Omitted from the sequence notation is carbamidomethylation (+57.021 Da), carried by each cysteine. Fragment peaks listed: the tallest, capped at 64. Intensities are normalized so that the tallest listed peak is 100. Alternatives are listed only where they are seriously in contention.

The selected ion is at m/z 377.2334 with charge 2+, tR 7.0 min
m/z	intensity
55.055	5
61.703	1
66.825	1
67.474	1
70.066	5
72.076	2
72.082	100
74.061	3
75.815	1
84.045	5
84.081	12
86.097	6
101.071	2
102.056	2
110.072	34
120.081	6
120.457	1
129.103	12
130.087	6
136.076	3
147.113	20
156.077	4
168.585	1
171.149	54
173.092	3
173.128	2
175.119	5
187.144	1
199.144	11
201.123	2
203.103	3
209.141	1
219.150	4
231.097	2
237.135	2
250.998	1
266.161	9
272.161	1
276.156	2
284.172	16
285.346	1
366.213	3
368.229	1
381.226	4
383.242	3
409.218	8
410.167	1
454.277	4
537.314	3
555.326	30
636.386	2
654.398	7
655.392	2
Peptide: VVTAVHK 90%
Calculated mass: 752.4545 Da | Error: -3.0 ppm | Matched intensity: 82% | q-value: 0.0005 | Residues the ladder does not order: none
Marked peaks:
55.055	5	?
61.703	1	?
66.825	1	?
67.474	1	?
70.066	5	?
72.076	2	?
72.082	100	imm(V)
74.061	3	imm(T)
75.815	1	?
84.045	5	?
84.081	12	imm(K-NH3)
86.097	6	?
101.071	2	?
102.056	2	?
110.072	34	imm(H)
120.081	6	?
120.457	1	?
129.103	12	y(1)-H2O
130.087	6	y(1)-NH3
136.076	3	?
147.113	20	y(1)
156.077	4	?
168.585	1	?
171.149	54	a(2)
173.092	3	int(TA)
173.128	2	int(VT-CO)
175.119	5	?
187.144	1	?
199.144	11	b(2)
201.123	2	int(VT)
203.103	3	?
209.141	1	int(VH-CO)
219.150	4	?
231.097	2	?
237.135	2	int(VH)
250.998	1	?
266.161	9	y(2)-H2O
272.161	1	int(VTA)
276.156	2	?
284.172	16	y(2)
285.346	1	?
366.213	3	y(3)-NH3
368.229	1	parent-H2O(2+)
381.226	4	?
383.242	3	y(3)
409.218	8	int(TAVH)
410.167	1	?
454.277	4	y(4)
537.314	3	y(5)-H2O
555.326	30	y(5)
636.386	2	y(6)-H2O
654.398	7	y(6)
655.392	2	?

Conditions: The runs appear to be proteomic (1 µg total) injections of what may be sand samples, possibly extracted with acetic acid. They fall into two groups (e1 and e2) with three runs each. Digestion of the proteins employed trypsin. MS2 fragmentation method: HCD.